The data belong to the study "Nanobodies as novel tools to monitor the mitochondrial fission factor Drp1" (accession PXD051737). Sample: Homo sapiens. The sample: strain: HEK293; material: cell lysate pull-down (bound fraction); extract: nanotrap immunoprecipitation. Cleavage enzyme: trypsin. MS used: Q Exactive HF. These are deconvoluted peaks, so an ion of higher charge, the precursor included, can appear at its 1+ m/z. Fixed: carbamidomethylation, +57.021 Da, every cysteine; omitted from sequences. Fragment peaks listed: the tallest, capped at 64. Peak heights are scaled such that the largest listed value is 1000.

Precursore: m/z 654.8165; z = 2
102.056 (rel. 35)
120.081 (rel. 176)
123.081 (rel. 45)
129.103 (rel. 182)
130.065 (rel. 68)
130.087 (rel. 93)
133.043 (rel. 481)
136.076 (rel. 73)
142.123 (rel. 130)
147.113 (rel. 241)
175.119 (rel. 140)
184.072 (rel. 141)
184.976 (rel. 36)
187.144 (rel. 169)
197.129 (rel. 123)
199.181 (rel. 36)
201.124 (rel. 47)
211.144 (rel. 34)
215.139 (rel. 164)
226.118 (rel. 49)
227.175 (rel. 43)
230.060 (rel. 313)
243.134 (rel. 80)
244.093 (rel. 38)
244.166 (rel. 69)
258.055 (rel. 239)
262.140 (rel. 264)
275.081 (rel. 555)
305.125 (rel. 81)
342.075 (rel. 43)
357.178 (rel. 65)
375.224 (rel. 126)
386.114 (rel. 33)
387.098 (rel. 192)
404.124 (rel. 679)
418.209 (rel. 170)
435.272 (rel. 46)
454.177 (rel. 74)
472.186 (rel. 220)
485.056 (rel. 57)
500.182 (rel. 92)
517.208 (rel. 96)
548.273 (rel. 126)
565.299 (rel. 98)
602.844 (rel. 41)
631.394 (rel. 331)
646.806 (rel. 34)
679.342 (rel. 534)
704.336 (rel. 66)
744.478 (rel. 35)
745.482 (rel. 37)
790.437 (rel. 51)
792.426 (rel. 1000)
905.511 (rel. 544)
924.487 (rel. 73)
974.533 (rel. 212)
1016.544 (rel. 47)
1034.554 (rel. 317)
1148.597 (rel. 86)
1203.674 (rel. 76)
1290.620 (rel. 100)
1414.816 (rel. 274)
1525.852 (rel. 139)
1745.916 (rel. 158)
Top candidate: CNEIINW[Trp->Kynurenin]LDK
Est. probability: 90%
PTMs: oxidation to kynurenine on W7; Formula: C56H89N15O19S; Error: +0.4 ppm; Share of listed intensity explained: 65%; Bonds covered: 9 of 9; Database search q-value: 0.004; Protein's organism: Homo sapiens; Precursor neutral mass: 1307.618 Da; Order taken from the database: none
Assignments: 147.113 y1; 262.140 y2; 375.224 y3; 565.299 y4; 679.342 y5; 792.426 y6; 905.511 y7; 1034.554 y8; 1148.597 y9; 275.081 b2; 404.124 b3; 517.208 b4; 129.103 y1-H2O; 130.087 y1-NH3; 548.273 y4-NH3; 1016.544 y8-H2O; 258.055 b2-NH3; 386.114 b3-H2O; 387.098 b3-NH3; 500.182 b4-NH3; 133.043 a1; 199.181 int(II-CO); 215.139 int(EI-CO); 227.175 int(II); 243.134 int(EI); 244.093 int(NE); 305.125 int(NW[Trp->Kynurenin]); 357.178 int(NEI); 418.209 int(INW[Trp->Kynurenin]); 102.056 E immonium